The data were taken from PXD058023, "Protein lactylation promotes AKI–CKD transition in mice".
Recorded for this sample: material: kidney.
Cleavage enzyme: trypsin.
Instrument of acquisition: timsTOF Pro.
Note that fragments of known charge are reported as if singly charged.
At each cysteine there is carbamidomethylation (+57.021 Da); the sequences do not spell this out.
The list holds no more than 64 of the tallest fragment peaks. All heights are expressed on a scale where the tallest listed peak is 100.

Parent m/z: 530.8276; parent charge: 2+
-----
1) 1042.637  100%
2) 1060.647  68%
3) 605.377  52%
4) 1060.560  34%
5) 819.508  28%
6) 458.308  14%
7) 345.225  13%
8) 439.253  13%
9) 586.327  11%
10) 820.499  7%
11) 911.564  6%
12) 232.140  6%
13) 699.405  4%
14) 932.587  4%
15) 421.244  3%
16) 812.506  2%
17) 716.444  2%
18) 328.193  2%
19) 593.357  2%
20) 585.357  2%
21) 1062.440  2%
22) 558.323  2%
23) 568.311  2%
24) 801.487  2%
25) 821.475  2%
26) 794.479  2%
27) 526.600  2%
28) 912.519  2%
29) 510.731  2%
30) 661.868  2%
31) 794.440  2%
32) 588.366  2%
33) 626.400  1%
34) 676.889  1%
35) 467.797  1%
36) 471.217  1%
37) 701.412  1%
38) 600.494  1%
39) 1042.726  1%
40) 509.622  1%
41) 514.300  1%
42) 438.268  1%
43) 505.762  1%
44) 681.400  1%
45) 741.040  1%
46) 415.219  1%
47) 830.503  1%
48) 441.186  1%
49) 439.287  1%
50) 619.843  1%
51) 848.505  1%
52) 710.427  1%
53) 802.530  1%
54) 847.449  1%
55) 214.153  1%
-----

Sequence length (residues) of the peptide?
It has 8 residues.

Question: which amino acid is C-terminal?
R (arginine).

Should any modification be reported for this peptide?
Yes. Modification list: hydroxyisobutyrylation on K3.

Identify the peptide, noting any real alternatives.
QLK(hib)FLLGR
Estimated confidence: fairly high

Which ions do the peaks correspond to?
232.140: y2, 345.225: y3, 458.308: y4, 605.377: y5, 819.508: y6, 932.587: y7, 328.193: y3-NH3, 438.268: b3-H2O, 439.253: b3-NH3, 586.327: b4-NH3, 699.405: b5-NH3, 214.153: a2, 1060.647: p

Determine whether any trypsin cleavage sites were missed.
Count: 0.

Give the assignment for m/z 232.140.
m/z 232.140 corresponds to y2, i.e. the last 2 residues (GR), charge 1+.